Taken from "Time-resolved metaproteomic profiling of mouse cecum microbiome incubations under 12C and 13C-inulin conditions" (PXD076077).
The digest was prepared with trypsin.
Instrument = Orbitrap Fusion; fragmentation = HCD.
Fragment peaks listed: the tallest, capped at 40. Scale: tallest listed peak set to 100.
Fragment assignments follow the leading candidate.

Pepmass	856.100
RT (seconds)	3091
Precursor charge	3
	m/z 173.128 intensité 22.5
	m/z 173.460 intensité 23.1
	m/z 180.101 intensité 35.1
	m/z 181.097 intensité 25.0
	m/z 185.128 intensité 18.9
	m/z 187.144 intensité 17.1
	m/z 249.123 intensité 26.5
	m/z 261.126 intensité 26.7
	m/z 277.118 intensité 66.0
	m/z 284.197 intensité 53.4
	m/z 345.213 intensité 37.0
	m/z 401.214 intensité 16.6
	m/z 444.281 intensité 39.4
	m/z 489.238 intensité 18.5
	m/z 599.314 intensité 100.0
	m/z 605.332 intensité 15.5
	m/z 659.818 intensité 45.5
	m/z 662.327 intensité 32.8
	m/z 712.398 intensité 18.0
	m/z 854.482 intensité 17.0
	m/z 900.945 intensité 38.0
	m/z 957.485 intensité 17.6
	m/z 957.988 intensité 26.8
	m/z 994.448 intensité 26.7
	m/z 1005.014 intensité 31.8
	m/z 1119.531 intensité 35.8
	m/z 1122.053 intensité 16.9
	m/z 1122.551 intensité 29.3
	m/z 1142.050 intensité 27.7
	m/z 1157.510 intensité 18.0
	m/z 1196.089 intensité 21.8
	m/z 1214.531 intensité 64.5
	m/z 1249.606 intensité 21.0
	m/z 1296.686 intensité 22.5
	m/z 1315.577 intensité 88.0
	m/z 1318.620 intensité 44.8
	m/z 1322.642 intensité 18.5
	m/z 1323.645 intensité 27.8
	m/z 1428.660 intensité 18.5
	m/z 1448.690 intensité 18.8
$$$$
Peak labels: 1296.686 [y12], 1005.014 [y18 2+], 1142.050 [y21 2+ +GGC[+57.0215]], 185.128 [b2 +IA], 284.197 [b3 +V]
Candidates:
1. IAVGGC[+57.0215]PNNC[+57.0215]VKPDLNDLGIVGQR [0.60]
2. anything else [0.40]